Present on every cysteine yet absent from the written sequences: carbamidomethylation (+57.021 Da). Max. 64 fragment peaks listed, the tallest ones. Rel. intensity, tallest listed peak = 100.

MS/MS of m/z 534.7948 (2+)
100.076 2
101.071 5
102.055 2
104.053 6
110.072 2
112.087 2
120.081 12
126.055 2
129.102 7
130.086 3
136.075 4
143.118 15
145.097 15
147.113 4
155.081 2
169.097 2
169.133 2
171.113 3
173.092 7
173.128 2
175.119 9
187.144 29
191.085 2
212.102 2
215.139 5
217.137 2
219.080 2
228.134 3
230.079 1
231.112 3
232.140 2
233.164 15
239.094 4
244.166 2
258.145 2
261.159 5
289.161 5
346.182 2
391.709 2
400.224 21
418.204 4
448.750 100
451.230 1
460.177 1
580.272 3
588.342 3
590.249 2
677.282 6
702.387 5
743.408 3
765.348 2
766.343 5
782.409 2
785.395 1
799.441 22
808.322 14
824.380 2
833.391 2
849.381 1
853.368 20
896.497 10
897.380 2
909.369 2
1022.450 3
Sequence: TAPPNLNSVR
Match confidence: very strong, 99%
Formula: C45H77N15O15 | Precursor error: +2.5 ppm | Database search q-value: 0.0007 | Protein's organism: Marchantia polymorpha | Order taken from the database: T1-A2, L6-V9
Fragment ions: 112.087 Imm-R-NH3, 145.097 a2+, 155.081 b2-H2O+, 169.097 internal AP, 173.092 b2+, 175.119 y1+, 212.102 internal PN, 228.134 internal NL, 391.709 y7-NH3++, 400.224 y7++, 448.750 y8++, 588.342 y5+, 702.387 y6+, 782.409 y7-NH3+, 799.441 y7+, 896.497 y8+

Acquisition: Sample species: Marchantia polymorpha. The proteins were cleaved with trypsin. Data were collected with HCD fragmentation on Q Exactive Plus.